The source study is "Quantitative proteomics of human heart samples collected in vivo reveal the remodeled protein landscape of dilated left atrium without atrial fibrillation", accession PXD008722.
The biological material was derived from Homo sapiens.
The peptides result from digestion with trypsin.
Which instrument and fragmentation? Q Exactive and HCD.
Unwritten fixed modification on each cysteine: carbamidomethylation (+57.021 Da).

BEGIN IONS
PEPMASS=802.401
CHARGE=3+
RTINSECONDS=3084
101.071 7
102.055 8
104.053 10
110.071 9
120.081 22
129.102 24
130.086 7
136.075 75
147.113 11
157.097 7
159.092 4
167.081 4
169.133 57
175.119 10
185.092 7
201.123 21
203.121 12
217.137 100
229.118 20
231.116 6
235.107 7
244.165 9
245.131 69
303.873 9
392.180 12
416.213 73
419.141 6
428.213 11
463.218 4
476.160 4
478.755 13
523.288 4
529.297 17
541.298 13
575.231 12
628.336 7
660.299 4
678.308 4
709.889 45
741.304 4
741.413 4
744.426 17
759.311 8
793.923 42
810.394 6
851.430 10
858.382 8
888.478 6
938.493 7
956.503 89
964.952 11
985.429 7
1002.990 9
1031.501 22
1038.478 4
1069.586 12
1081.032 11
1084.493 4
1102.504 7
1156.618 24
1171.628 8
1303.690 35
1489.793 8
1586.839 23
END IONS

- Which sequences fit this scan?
  - IMVGSTDDPSVFSLPDSKLPGDK (99%)

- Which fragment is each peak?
  104.053 imm(M)
120.081 imm(F)
129.102 y1-H2O+
130.086 y1-NH3+
147.113 y1+
157.097 int VG
167.081 int PS-H2O
185.092 int PS
201.123 int SL
203.121 int MV-CO
217.137 a2+
231.116 int MV
235.107 int FS
245.131 b2+
416.213 y4+
419.141 int STDD
428.213 int PDSK
478.755 y9++
529.297 y5+
541.298 int PDSKL
744.426 y7+
793.923 y15++
851.430 y16++
938.493 y9-H2O+
956.503 y9+
985.429 b10-H2O+
1002.990 y19++
1031.501 y20++
1069.586 y10+
1081.032 y21++
1084.493 b11-H2O+
1102.504 b11+
1156.618 y11+
1303.690 y12+
1489.793 y14+
1586.839 y15+

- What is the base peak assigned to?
  The peak at m/z 217.137 belongs to a2+, i.e. the first 2 residues (IM), charge 1+, minus CO.